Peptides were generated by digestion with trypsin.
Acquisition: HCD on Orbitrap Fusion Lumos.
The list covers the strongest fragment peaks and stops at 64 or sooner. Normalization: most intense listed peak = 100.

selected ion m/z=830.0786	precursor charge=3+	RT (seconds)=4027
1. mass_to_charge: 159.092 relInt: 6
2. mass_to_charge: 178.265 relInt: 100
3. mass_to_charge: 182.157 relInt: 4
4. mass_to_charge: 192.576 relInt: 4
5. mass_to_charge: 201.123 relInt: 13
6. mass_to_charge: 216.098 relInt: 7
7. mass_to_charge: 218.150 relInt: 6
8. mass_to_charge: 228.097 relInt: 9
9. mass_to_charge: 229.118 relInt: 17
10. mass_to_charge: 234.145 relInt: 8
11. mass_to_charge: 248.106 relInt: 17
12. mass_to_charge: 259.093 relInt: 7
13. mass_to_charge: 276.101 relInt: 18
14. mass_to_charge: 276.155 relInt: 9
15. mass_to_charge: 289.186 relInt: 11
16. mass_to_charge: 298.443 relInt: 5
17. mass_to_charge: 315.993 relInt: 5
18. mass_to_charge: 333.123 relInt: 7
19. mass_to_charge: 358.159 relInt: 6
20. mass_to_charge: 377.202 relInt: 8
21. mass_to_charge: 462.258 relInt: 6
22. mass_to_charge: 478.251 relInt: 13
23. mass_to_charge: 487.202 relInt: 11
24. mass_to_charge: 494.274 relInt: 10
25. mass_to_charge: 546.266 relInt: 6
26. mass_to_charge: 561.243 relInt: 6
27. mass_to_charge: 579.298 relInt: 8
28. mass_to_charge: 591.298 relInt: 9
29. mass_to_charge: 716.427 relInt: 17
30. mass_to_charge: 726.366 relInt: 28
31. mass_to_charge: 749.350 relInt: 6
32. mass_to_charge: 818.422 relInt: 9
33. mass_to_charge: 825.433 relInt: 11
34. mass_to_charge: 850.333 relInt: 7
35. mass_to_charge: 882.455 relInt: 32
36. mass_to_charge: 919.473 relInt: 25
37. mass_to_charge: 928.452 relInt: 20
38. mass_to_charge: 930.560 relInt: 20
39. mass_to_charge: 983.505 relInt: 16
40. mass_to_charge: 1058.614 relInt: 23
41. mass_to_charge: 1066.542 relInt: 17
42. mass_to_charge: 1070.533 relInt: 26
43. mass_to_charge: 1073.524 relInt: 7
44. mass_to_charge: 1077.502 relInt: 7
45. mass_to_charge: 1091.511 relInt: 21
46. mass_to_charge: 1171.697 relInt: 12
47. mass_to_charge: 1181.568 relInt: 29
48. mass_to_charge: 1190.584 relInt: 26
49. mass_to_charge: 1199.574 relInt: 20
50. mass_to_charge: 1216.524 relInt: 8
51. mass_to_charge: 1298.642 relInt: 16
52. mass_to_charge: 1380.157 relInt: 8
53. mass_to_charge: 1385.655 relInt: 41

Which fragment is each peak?
159.09: imm. W, 234.15: b4-H2O++, 276.16: y2, 377.20: y3, 478.25: y4, 546.27: b10++, 579.30: y5, 726.37: y6, 825.43: y7, 882.46: y8, 928.45: b9, 983.51: y9, 1070.53: y10, 1091.51: b10, 1181.57: y11-H2O, 1190.58: b11, 1199.57: y11, 1298.64: y12

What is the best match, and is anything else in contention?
{"IKWGDAGAEYVVESTGVFTTTEK": "99%"}
Probable second peptide in the scan: VEEEIQTLSQVLAAK (2+), giving 218.15: y2, 229.12: b2, 289.19: y3, 358.16: b3, 487.20: b4, 716.43: y7, 930.56: y9, 1058.61: y10, 1171.70: y11